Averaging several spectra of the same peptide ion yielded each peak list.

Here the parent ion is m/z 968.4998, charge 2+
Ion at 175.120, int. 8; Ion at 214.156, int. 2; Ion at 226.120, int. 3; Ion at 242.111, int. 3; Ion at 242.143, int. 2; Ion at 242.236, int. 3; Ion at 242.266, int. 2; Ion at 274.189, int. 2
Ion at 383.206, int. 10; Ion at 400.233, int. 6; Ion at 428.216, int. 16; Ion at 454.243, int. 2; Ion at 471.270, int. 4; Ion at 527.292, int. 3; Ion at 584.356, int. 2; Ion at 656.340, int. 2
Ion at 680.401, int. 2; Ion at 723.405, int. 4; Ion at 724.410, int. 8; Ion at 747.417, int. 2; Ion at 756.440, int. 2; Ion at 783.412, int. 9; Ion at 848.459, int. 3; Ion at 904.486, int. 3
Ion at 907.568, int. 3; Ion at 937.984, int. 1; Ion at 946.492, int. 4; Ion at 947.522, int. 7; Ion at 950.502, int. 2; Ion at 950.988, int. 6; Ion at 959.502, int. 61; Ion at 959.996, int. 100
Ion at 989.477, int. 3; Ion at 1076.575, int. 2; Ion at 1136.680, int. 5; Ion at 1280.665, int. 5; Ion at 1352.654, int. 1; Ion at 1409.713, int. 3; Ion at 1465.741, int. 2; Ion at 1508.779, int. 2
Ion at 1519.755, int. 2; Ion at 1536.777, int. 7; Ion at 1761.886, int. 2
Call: QLEREGFEVTYLAPQR
Assignment confidence: 99%
PTMs: none | Monoisotopic mass: 1934.9850 Da | Intensity explained: 78% | Protein: Cysteine desulfurase IscS (iscS, P0A6B7) | Taxon: Escherichia coli
Peaks accounted for: y1 = 175.120; y3 = 400.233; y4 = 471.270; y5 = 584.356; y6 = 747.417; y7 = 848.459; y9 = 1076.575; y11 = 1280.665; y12 = 1409.713; y13^2 = 783.412; y15^2 = 904.486; b4 = 527.292; b5 = 656.340; b8 = 989.477; b11 = 1352.654; b12 = 1465.741; b13 = 1536.777; b15 = 1761.886; y3-NH3 = 383.206; y4-NH3 = 454.243; b13-NH3 = 1519.755; a2 = 214.156; a13 = 1508.779; parent-H2O^2 = 959.502; parent-NH3^2 = 959.996; int(PQ) = 226.120

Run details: Taxonomy: Escherichia coli. Frag. method: HCD.